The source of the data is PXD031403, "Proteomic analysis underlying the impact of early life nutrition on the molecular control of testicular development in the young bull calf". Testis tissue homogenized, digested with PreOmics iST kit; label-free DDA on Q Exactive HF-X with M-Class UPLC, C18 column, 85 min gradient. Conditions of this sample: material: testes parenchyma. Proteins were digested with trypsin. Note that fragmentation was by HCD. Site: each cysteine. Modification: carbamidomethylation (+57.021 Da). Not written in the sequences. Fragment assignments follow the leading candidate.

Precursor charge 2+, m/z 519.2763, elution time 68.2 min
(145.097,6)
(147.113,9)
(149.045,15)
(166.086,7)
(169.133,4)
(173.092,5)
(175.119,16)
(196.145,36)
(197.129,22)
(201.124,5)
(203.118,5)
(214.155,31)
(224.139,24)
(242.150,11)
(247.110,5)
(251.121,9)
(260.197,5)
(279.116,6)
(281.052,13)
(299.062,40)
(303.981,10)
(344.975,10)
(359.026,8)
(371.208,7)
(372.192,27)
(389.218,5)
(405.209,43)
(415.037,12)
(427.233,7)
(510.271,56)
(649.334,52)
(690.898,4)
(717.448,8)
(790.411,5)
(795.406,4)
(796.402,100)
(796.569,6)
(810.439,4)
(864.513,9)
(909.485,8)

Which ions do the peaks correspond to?
ion	m/z
y1	175.119
y3	405.209
y5	649.334
y6	796.402
y7	909.485
b2	242.150
b3	389.218
b2-18	224.139
b3-18	371.208
b3-17	372.192
a2	214.155
p-18^2	510.271
internal-FM-28	251.121
internal-FM	279.116

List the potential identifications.
1. QLFMITER 99%

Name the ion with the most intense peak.
m/z: 796.402 | Ion: y6 | Description: the last 6 residues (FMITER), charge 1+

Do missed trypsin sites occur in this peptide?
It has none.

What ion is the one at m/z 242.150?
That peak, m/z 242.150, is b2: the first 2 residues (QL), charge 1+.

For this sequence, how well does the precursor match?
A theoretical m/z of 519.2761 puts the error at +0.5 ppm.